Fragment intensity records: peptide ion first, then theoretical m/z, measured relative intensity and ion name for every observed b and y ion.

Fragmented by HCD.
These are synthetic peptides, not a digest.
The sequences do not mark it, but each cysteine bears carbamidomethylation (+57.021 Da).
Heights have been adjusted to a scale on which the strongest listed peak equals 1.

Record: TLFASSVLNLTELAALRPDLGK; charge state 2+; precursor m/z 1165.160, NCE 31
mz 147.113 abund 0.058 = y1
mz 204.134 abund 0.101 = y2
mz 215.139 abund 0.507 = b2
mz 317.218 abund 0.290 = y3
mz 362.207 abund 0.565 = b3
mz 433.245 abund 0.275 = b4
mz 520.277 abund 0.116 = b5
mz 529.298 abund 0.377 = y5
mz 607.309 abund 0.116 = b6
mz 642.370 abund 0.058 = y12 2+
mz 685.399 abund 0.478 = y6
mz 706.377 abund 0.116 = b7
mz 798.483 abund 0.261 = y7
mz 812.475 abund 0.043 = y15 2+
mz 819.461 abund 0.087 = b8
mz 869.520 abund 0.565 = y8
mz 905.525 abund 0.101 = y17 2+
mz 933.504 abund 0.072 = b9
mz 940.557 abund 0.652 = y9
mz 949.041 abund 0.072 = y18 2+
mz 949.541 abund 0.087 = b18 2+
mz 984.560 abund 0.130 = y19 2+
mz 1046.588 abund 0.203 = b10
mz 1053.641 abund 0.449 = y10
mz 1058.094 abund 0.145 = y20 2+
mz 1147.636 abund 0.058 = b11
mz 1182.684 abund 0.348 = y11
mz 1283.732 abund 1.000 = y12
mz 1396.816 abund 0.478 = y13
mz 1510.859 abund 0.870 = y14
mz 1623.943 abund 0.971 = y15
mz 1723.011 abund 0.261 = y16
mz 1801.022 abund 0.101 = b17
mz 1810.043 abund 0.188 = y17
mz 1897.075 abund 0.188 = y18
mz 1898.075 abund 0.217 = b18
mz 1968.112 abund 0.058 = y19

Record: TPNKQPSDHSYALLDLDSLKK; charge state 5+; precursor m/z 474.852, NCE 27
mz 147.113 abund 0.120 = y1
mz 199.108 abund 0.070 = b2
mz 238.166 abund 0.100 = y4 2+
mz 275.208 abund 0.100 = y2
mz 285.156 abund 0.040 = b5 2+
mz 295.679 abund 0.050 = y5 2+
mz 348.882 abund 0.040 = y9 3+
mz 352.221 abund 0.200 = y6 2+
mz 388.292 abund 0.060 = y3
mz 409.735 abund 0.220 = y7 2+
mz 441.246 abund 0.140 = b4
mz 442.874 abund 0.050 = b12 3+
mz 466.277 abund 0.310 = y8 2+
mz 475.324 abund 1.000 = y4
mz 501.612 abund 0.030 = y13 3+
mz 522.819 abund 0.140 = y9 2+
mz 546.757 abund 0.090 = b10 2+
mz 558.337 abund 0.140 = y10 2+
mz 569.304 abund 0.060 = b5
mz 590.351 abund 0.400 = y5
mz 601.316 abund 0.220 = y16 3+
mz 628.289 abund 0.060 = b11 2+
mz 663.807 abund 0.370 = b12 2+
mz 703.435 abund 0.160 = y6
mz 720.349 abund 0.360 = b13 2+
mz 818.462 abund 0.380 = y7
mz 834.405 abund 0.110 = b15 2+
mz 931.546 abund 0.140 = y8

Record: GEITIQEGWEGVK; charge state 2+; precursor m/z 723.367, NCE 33
mz 147.113 abund 0.419 = y1
mz 187.071 abund 0.839 = b2
mz 246.181 abund 0.075 = y2
mz 300.155 abund 0.484 = b3
mz 303.203 abund 0.473 = y3
mz 338.177 abund 0.043 = y6 2+
mz 401.203 abund 0.709 = b4
mz 432.245 abund 0.344 = y4
mz 466.727 abund 0.054 = y8 2+
mz 514.287 abund 0.086 = b5
mz 523.269 abund 0.075 = y9 2+
mz 618.325 abund 0.161 = y5
mz 675.346 abund 0.764 = y6
mz 771.388 abund 0.021 = b7
mz 804.389 abund 0.699 = y7
mz 932.447 abund 1.000 = y8
mz 1045.531 abund 0.624 = y9
mz 1146.579 abund 0.764 = y10
mz 1259.663 abund 0.086 = y11

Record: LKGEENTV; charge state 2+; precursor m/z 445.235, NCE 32
mz 118.086 abund 1.000 = y1
mz 219.134 abund 0.690 = y2
mz 242.186 abund 0.340 = b2
mz 557.293 abund 0.280 = b5
mz 671.336 abund 0.700 = b6
mz 772.384 abund 0.240 = b7
mz 776.378 abund 0.150 = y7

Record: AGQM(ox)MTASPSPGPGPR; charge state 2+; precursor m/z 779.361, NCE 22
mz 257.124 abund 0.030 = b3
mz 272.172 abund 0.010 = y2
mz 404.160 abund 0.140 = b4
mz 426.246 abund 0.040 = y4
mz 535.200 abund 0.170 = b5
mz 580.320 abund 0.370 = y6
mz 636.248 abund 0.180 = b6
mz 651.302 abund 0.100 = y13 2+
mz 667.352 abund 0.040 = y7
mz 707.285 abund 0.290 = b7
mz 715.332 abund 0.120 = y14 2+
mz 743.842 abund 0.040 = y15 2+
mz 764.405 abund 1.000 = y8
mz 794.317 abund 0.390 = b8
mz 851.437 abund 0.640 = y9
mz 891.370 abund 0.010 = b9
mz 922.474 abund 0.360 = y10
mz 978.402 abund 0.210 = b10
mz 1023.522 abund 0.350 = y11
mz 1132.476 abund 0.030 = b12
mz 1154.562 abund 0.150 = y12
mz 1301.598 abund 0.040 = y13

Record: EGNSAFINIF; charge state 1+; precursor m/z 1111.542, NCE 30
mz 279.170 abund 0.316 = y2
mz 388.146 abund 0.368 = b4
mz 459.183 abund 0.895 = b5
mz 606.252 abund 1.000 = b6
mz 719.336 abund 0.526 = b7
mz 833.379 abund 0.579 = b8
mz 946.463 abund 0.763 = b9

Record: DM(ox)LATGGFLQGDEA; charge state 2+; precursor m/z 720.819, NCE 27
mz 219.098 abund 0.352 = y2
mz 263.070 abund 1.000 = b2
mz 376.154 abund 0.879 = b3
mz 391.146 abund 0.319 = y4
mz 447.191 abund 0.626 = b4
mz 519.205 abund 0.604 = y5
mz 548.238 abund 0.308 = b5
mz 632.289 abund 0.308 = y6
mz 662.281 abund 0.198 = b7
mz 809.350 abund 0.615 = b8
mz 922.434 abund 0.385 = b9
mz 994.448 abund 0.231 = y10
mz 1050.492 abund 0.231 = b10